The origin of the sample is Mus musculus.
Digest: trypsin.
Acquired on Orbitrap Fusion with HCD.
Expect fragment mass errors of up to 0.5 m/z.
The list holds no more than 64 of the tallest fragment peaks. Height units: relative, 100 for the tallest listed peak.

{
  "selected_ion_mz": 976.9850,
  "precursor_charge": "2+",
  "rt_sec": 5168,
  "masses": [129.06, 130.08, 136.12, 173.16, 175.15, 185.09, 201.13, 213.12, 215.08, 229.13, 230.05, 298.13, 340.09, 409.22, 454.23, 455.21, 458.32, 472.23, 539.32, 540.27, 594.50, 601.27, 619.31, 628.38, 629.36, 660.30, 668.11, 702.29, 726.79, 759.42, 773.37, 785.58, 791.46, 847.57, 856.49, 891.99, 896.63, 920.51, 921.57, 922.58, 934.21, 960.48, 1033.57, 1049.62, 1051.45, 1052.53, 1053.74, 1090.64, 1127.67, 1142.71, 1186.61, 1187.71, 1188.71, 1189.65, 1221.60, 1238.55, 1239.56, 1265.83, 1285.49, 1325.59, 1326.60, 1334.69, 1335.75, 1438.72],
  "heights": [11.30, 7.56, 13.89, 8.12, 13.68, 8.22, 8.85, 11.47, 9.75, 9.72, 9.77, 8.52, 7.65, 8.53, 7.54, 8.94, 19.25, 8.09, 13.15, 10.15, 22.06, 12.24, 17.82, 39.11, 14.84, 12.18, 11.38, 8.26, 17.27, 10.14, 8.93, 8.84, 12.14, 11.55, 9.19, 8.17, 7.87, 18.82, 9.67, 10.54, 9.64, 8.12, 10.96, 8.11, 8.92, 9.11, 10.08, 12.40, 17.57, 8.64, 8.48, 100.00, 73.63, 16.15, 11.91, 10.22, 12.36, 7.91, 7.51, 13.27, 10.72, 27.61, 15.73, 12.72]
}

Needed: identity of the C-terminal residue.
R = arginine.

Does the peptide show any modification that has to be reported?
None to report.

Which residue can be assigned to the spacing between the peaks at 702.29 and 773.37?
The peaks are 71.08 apart, matching alanine (A) with residue mass 71.04.

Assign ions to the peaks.
y1 +R = 175.15; y4 +HNI = 539.32; y5 +Y = 702.29; y6 +A = 773.37; y7 +F = 920.51; y9 +GL = 1090.64; y10 +P = 1187.71; y10++ = 594.50; y11 +F = 1334.69; y11++ = 668.11; b4 = 472.23; b5 +F = 619.31; b3-H2O = 340.09; b4-H2O = 454.23; b4-NH3 = 455.21; b5-H2O = 601.27; a2 = 215.08; y8 or b9 = 1033.57; Imm-Y = 136.12; y7 M+1 = 921.57; y10 M+1 = 1188.71; y11 M+1 = 1335.75

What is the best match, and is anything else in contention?
EIDNFFPGLFAYHNIR, secure